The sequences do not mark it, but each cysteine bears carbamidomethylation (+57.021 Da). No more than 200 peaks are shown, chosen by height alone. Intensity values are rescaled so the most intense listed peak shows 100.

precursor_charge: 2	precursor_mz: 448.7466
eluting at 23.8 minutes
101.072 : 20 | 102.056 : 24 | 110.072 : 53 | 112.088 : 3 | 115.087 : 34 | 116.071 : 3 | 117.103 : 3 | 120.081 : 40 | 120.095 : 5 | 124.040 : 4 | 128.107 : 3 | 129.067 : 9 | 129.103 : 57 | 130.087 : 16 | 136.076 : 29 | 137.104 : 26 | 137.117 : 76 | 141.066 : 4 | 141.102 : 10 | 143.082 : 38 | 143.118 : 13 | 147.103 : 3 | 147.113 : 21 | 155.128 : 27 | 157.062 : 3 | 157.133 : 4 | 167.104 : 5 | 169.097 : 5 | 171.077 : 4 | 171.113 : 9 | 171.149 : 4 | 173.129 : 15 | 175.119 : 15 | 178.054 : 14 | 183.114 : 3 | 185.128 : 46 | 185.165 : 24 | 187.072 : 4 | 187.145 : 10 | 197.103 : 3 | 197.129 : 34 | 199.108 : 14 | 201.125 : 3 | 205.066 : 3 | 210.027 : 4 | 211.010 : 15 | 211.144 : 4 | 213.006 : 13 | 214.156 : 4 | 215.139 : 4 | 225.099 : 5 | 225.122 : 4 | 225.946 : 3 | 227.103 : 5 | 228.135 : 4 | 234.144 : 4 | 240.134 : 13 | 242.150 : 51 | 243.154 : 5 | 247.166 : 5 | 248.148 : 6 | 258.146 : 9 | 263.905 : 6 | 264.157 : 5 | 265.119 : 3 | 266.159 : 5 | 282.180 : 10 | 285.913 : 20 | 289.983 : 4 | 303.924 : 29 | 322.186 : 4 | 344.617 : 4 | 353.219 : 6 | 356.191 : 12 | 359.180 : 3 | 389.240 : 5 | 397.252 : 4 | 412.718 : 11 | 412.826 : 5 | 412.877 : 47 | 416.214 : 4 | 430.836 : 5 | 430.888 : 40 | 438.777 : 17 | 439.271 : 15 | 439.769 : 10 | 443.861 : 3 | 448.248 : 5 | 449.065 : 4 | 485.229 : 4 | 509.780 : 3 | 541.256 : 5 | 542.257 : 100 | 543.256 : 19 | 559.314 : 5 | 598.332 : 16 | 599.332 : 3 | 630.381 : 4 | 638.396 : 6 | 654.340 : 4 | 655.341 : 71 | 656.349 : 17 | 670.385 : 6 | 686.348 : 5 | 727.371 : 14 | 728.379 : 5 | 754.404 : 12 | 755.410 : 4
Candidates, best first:
1. AAVLGENGR[Label:13C(6)15N(4)] 99%
Chemical formula: C30[13C]6H63N9[15N]4O13 | Share of listed intensity explained: 30% | Bonds covered: 7 of 8 | Neutral mass: 895.479 Da
Marked peaks: 185.128 -> y1, 356.191 -> y3, 485.229 -> y4, 542.257 -> y5, 754.404 -> y7, 143.082 -> b2, 242.150 -> b3, 655.341 -> b7, 225.122 -> y2-NH3, 115.087 -> a2, 214.156 -> a3, 102.056 -> immonium E, 243.154 -> b3 isotope, 543.256 -> y5 isotope, 656.349 -> b7 isotope, 755.410 -> y7 isotope

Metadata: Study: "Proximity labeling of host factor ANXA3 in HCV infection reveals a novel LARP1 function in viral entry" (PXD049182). Sample conditions: organism: Homo sapiens; hepatitis C virus; strain: Huh7.5; material: cell lysate streptavidin pull-down; extract: biotinylated proteins, streptavidin enrichment, in-gel trypsin digest. The sample was digested using trypsin. Note that the data were acquired on Q Exactive with HCD fragmentation.